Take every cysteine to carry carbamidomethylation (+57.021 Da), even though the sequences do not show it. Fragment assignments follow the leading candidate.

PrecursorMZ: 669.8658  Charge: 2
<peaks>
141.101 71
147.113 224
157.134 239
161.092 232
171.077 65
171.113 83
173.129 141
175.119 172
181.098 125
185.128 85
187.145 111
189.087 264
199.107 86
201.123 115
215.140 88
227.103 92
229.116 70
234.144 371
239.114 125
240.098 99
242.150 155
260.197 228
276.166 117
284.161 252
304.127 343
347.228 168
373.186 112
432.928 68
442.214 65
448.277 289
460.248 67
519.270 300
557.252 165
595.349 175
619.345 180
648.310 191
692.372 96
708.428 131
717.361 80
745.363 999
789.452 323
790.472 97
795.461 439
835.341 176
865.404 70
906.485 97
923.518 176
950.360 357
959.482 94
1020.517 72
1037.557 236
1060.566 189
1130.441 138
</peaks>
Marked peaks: 147.113 is y1, 234.144 is y2, 347.228 is y3, 448.277 is y4, 595.349 is y5, 708.428 is y6, 795.461 is y7, 923.518 is y8, 1037.557 is y9, 619.345 is y11^2, 189.087 is b2, 906.485 is y8-NH3, 171.077 is b2-H2O, 284.161 is b3-H2O, 161.092 is a2
Best hit: TSLNQSLFTISK (prob. 99%)
Modified residues: none
Elemental formula: C59H99N15O20
Monoisotopic mass: 1337.7191 Da
Error: -1.5 ppm
Precursor neutral mass: 1337.717 Da
Probable second peptide in the scan: DRGPMYDDPTLPEGWTR [z=3] - 175.119 is y1, 276.166 is y2, 519.270 is y4, 557.252 is b5, 648.310 is y5, 745.363 is y6, 835.341 is b7

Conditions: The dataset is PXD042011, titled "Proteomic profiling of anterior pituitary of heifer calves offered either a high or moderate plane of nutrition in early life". The sample under study is from Bos taurus. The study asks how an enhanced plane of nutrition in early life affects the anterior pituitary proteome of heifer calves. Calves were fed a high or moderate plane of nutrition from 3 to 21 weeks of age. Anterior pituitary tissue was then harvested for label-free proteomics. Proteins were cut into peptides with trypsin. For these measurements the instrument was Q Exactive HF and fragmentation was done by HCD.